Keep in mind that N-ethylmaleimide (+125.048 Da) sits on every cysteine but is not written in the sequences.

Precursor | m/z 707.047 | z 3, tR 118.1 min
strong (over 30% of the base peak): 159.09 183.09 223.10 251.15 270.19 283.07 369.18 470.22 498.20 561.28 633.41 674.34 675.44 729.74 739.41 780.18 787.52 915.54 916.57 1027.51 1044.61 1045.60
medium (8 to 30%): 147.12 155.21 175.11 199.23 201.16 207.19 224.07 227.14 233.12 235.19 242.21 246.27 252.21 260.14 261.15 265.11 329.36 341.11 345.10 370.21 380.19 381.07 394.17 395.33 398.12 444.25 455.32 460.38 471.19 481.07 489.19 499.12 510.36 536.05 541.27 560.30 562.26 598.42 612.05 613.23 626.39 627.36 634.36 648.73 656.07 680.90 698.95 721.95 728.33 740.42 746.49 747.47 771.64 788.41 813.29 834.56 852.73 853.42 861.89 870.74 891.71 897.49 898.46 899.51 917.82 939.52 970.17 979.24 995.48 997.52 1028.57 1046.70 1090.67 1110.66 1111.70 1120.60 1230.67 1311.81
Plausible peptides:
1. YSFYTFSLLNHLPYLIK - more likely than not, 75%
2. YSFYTFSLLNHLPYIIK - less likely, 25%
Leucine and isoleucine cannot be told apart here.
Observed mass: 2118.119 Da
Identified fragments, assuming the first:
ion	m/z
y1	147.12
y2	260.14
y5	633.41
y6	746.49
y8	997.52
y9	1110.66
y11^2+	656.07
y12^2+	729.74
y13^2+	780.18
y14^2+	861.89
b2	251.15
b3	398.12
b4	561.28
y2-H2O	242.21
b2-H2O	233.12
b3-H2O	380.19
a2	223.10
b4 iso1	562.26
y5 iso1	634.36
y9 iso1	1111.70

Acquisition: Species in the dataset: Homo sapiens and Mus musculus. Conditions of this sample: extract: in-gel tryptic digest. The enzyme used for digestion was trypsin. Acquisition details: instrument Orbitrap Fusion Lumos, fragmentation HCD. Expect fragment mass errors of up to 0.5 m/z.